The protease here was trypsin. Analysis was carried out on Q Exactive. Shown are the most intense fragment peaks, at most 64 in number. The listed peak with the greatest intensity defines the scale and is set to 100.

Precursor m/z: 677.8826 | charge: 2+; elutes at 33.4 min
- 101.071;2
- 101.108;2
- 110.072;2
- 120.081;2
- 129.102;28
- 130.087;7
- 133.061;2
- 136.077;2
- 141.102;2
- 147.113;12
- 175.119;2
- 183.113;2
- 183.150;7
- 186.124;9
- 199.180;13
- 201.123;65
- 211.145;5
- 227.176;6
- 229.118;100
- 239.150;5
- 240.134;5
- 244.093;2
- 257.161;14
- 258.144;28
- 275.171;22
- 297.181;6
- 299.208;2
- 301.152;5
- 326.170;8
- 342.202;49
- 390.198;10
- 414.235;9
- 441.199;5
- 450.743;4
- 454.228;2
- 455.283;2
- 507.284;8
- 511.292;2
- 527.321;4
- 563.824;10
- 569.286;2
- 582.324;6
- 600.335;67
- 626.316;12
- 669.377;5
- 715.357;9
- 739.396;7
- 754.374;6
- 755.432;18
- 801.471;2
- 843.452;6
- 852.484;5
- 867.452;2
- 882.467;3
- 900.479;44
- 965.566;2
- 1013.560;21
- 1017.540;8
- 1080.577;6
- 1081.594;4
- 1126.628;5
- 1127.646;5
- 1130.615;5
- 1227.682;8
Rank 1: DLLLGKDPLDQK - moderate, 65%; or DLLLGKDPIDQK - very low, 35%
Precursor neutral mass: 1353.751 Da
Assignments, taking the likeliest candidate:
y1	147.113
y2	275.171
y3	390.198
y5	600.335
y6	715.357
y7	843.452
y8	900.479
y8^2	450.743
y9	1013.560
y9^2	507.284
y10^2	563.824
b2	229.118
b3	342.202
b4	455.283
b7	755.432
b8	852.484
b9	965.566
y1-H2O	129.102
y1-NH3	130.087
y2-H2O	257.161
y2-NH3	258.144
y5-H2O	582.324
y8-H2O	882.467
a2	201.123
int. PL-CO	183.150
int. GK	186.124
int. LL-CO	199.180
int. PL	211.145
int. LL	227.176
int. DQ	244.093
int. LGK	299.208
int. GKD	301.152
int. DPL	326.170
int. LGKD	414.235
int. DPLD	441.199
int. PLDQ	454.228
imm. Q	101.071
imm. K	101.108